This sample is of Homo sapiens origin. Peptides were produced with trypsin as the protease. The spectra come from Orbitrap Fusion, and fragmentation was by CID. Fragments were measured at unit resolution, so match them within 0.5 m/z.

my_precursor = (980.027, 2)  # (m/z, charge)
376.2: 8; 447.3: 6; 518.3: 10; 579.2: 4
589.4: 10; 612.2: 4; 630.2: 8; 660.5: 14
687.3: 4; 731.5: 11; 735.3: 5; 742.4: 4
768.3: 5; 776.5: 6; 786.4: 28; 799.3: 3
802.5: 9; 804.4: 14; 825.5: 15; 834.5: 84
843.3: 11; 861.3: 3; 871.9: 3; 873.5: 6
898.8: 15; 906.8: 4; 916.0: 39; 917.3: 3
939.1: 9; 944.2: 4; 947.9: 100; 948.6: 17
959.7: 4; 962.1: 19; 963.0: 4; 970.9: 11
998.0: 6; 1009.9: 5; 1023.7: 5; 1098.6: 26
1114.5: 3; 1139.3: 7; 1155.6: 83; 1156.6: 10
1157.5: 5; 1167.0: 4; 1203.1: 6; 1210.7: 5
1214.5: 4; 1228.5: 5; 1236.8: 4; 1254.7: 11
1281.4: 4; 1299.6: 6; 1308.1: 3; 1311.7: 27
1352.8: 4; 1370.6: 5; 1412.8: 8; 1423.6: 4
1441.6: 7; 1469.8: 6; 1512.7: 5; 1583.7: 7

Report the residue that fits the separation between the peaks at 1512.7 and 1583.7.
A gap of 71.0 fits alanine (A), residue mass 71.0.

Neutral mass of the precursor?
The m/z less the proton mass (1.00728), all multiplied by 2, is 1958.039 Da.

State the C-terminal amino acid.
K, lysine.

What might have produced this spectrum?
AGYPTGTGVGPQAAAAAAAK[TMT6plex]
Conf.: 0.99

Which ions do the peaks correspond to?
  376.2 y_1
  447.3 y_2
  518.3 y_3
  589.4 y_4
  630.2 b_7-H2O
  660.5 y_5
  687.3 b_8-H2O
  731.5 y_6
  735.3 y_15 2+
  776.5 a_9
  786.4 b_9-H2O
  802.5 y_7
  804.4 b_9
  825.5 y_17-H2O 2+
  834.5 y_17 2+
  843.3 b_10-H2O
  861.3 b_10
  873.5 y_8
  916.0 y_18 2+
  970.9 parent-H2O 2+
  1098.6 y_10
  1155.6 y_11
  1156.6 y_11 iso1
  1210.7 b_14-H2O
  1228.5 b_14
  1236.8 y_12-H2O
  1254.7 y_12
  1299.6 b_15
  1311.7 y_13
  1352.8 b_16-H2O
  1370.6 b_16
  1412.8 y_14
  1423.6 b_17-H2O
  1441.6 b_17
  1469.8 y_15
  1512.7 b_18
  1583.7 b_19

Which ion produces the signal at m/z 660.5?
m/z 660.5: y_5, the last 5 residues (AAAAK), charge 1+.